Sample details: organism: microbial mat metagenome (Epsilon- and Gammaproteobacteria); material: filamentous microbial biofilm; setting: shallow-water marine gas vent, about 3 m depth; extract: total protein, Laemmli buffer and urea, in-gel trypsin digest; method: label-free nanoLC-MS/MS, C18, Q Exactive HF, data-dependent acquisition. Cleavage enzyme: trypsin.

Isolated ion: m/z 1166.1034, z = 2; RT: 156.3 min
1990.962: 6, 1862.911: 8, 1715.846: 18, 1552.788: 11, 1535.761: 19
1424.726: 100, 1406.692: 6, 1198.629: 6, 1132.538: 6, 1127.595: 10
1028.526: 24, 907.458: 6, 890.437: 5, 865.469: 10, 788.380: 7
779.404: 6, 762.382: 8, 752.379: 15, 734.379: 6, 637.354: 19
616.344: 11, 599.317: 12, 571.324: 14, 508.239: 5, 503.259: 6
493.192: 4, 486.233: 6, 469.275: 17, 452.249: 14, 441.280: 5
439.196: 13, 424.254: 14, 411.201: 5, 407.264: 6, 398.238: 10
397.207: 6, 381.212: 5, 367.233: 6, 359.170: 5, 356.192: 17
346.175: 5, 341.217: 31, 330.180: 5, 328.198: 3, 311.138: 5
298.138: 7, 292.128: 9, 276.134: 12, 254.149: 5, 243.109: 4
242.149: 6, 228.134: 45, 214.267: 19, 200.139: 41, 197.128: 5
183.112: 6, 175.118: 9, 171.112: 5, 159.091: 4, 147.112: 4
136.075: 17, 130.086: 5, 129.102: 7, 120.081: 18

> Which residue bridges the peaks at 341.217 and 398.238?
Taking the difference yields 57.021, in agreement with glycine (G), residue mass 57.021.

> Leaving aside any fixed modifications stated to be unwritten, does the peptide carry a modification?
No modification to report.

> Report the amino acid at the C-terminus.
That is lysine (K).

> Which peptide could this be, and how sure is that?
  NLIGAFYQPEAVYIDTEFLK, 99%

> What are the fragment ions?
y1 = 147.112, y3 = 407.264, y5 = 637.354, y6 = 752.379, y7 = 865.469, y8 = 1028.526, y9 = 1127.595, y10 = 1198.629, y12 = 1424.726, y13 = 1552.788, y14 = 1715.846, y15 = 1862.911, y17 = 1990.962, b2 = 228.134, b3 = 341.217, b4 = 398.238, b5 = 469.275, b6 = 616.344, b7 = 779.404, b8 = 907.458, y1-H2O = 129.102, y1-NH3 = 130.086, y13-NH3 = 1535.761, b4-NH3 = 381.212, b5-NH3 = 452.249, b6-NH3 = 599.317, b7-NH3 = 762.382, b8-NH3 = 890.437, a2 = 200.139, a5 = 441.280, int(IG) = 171.112, int(IGA) = 242.149, int(GAF) = 276.134, int(YQ) = 292.128, int(PEA) = 298.138, int(FY) = 311.138, int(PEAV) = 397.207, int(FYQ) = 439.196, int(DTEF) = 493.192, Imm-F = 120.081, Imm-Y = 136.075

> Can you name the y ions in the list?
y1, y3, y5, y6, y7, y8, y9, y10, y12, y13, y14, y15 and y17.